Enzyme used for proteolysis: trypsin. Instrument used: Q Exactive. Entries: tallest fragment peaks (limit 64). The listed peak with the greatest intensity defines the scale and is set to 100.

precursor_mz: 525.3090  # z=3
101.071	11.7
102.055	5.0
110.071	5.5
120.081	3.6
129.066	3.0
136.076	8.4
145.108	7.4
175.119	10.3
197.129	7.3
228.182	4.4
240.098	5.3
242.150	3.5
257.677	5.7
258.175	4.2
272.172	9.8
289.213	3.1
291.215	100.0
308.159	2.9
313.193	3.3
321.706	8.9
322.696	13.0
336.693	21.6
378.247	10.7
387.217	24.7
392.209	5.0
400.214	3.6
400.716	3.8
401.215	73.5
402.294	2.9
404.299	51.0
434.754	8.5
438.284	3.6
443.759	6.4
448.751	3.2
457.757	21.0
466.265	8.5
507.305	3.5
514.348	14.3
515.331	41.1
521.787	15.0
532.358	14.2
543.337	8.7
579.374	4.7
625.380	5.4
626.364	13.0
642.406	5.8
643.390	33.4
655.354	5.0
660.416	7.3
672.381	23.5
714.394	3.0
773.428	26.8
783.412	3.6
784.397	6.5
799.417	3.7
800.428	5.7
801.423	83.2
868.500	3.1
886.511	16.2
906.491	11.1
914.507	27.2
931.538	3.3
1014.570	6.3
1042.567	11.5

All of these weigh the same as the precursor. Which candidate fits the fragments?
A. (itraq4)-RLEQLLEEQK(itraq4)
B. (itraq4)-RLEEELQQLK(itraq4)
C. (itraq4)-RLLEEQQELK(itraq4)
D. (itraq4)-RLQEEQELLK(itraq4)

Option B.

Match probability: 0.99
Fragment matches: 291.22: y1, 404.30: y2, 532.36: y3, 660.42: y4, 543.34: b3, 272.17: b3++, 672.38: b4, 336.69: b4++, 801.42: b5, 401.22: b5++, 914.51: b6, 457.76: b6++, 1042.57: b7, 521.79: b7++, 514.35: y3-H2O, 515.33: y3-NH3, 642.41: y4-H2O, 643.39: y4-NH3, 655.35: b4-NH3, 783.41: b5-H2O, 784.40: b5-NH3, 392.21: b5-H2O++, 448.75: b6-H2O++, 773.43: a5, 886.51: a6, 1014.57: a7, 242.15: int(LQ), 101.07: immonium Q, 102.06: immonium E, 145.11: tag ion